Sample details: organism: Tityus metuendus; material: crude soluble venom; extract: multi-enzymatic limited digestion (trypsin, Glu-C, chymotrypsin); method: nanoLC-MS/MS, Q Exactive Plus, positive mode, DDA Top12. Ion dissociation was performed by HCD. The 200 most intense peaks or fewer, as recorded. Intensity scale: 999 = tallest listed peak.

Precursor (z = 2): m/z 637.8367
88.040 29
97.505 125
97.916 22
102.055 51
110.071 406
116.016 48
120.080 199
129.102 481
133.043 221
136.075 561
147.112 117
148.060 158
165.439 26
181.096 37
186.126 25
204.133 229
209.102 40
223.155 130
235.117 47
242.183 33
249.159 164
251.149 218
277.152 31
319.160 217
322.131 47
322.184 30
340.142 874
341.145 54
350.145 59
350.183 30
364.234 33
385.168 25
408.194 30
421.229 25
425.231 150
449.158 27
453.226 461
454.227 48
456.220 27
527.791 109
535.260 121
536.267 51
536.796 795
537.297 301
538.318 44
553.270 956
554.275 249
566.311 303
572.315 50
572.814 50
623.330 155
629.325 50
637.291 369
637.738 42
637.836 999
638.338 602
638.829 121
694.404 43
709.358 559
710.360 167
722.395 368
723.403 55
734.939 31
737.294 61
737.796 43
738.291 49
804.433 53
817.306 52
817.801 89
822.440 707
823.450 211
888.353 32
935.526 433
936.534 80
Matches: {"MAHLLGVPHDGK": "confident, 99%"}
Elemental formula: C56H91N17O15S
Precursor mass error: -1.0 ppm
Bonds covered: 11 of 11
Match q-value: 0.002
Order not shown by the fragments: none
Explained peaks: precursor++ 637.836, y5 553.270, b3 340.142, y10++ 536.796, y8 822.440, precursor++ iso1 638.338, y7 709.358, y1-H2O 129.102, b4 453.226, y9 935.526, imm H 110.071, b7 722.395, b5 566.311, y10++ iso1 537.297, y5 iso1 554.275, y2 204.133, int(HL) 251.149, y3 319.160, y8 iso1 823.450, y7 iso1 710.360, b6 623.330, a4 425.231, int(HL-CO) 223.155, y5-H2O 535.260, y1 147.112, y10-H2O++ 527.791, y9 iso1 936.534, int(PHD) 350.145, b7 iso1 723.403, b3 iso1 341.145, y8-H2O 804.433, y5-H2O iso1 536.267, precursor-NH3++ 629.325, y11++ iso1 572.814, y11++ 572.315, b4 iso1 454.227, b3-H2O 322.131, int(PH) 235.117, a5 538.318, a7 694.404, int(AH) 209.102, int(HLL) 364.234, int(AHL) 322.184, imm D 88.040, y4 456.220